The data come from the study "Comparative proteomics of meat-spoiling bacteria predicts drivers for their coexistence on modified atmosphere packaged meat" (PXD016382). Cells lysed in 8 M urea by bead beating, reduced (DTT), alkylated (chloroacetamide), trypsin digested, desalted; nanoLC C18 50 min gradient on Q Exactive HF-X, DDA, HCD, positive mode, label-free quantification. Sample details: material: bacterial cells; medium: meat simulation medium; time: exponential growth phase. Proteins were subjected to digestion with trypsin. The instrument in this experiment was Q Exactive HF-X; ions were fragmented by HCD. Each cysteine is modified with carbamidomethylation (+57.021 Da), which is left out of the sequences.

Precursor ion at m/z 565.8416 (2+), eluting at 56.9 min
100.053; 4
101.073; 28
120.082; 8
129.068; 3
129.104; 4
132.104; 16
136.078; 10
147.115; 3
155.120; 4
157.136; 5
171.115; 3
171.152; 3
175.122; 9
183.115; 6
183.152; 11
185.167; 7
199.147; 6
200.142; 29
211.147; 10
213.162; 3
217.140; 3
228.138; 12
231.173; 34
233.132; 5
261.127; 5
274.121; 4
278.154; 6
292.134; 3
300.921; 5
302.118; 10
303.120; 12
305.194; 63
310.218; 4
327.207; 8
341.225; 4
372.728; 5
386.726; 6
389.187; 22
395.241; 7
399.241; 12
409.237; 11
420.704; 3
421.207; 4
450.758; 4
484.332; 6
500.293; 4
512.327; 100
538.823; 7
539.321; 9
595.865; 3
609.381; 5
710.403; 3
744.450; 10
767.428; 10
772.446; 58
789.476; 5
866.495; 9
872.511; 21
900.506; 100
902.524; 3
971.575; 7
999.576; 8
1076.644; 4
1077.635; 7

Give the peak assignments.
{"Imm-Q": 101.073, "y1": 132.104, "Imm-Y": 136.078, "int(LP-CO)": 183.152, "int(QV-CO)": 200.142, "int(LP)": 211.147, "y2-H2O": 213.162, "int(QV)": 228.138, "y2": 231.173, "int(PY-CO)": 233.132, "int(PY)": 261.127, "int(YQ)": 292.134, "b5^2": 305.194, "y3-H2O": 341.225, "b6^2": 386.726, "int(PYQ)": 389.187, "b3": 399.241, "b7^2": 450.758, "a4": 484.332, "b8^2": 500.293, "b4": 512.327, "b5": 609.381, "a6": 744.450, "b6": 772.446, "a7": 872.511, "b7": 900.506, "a8": 971.575, "b8": 999.576}

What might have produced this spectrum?
1. RLELPYQVL	99%

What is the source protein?
Serine--tRNA ligase (serS, A0A1D2L135, Brochothrix thermosphacta), residues 312 to 320.

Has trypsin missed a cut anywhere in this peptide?
Yes, 1; the enzyme did not cut after R1.

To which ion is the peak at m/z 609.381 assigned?
Ion: b5. m/z: 609.381. Corresponds to the first 5 residues (RLELP), charge 1+.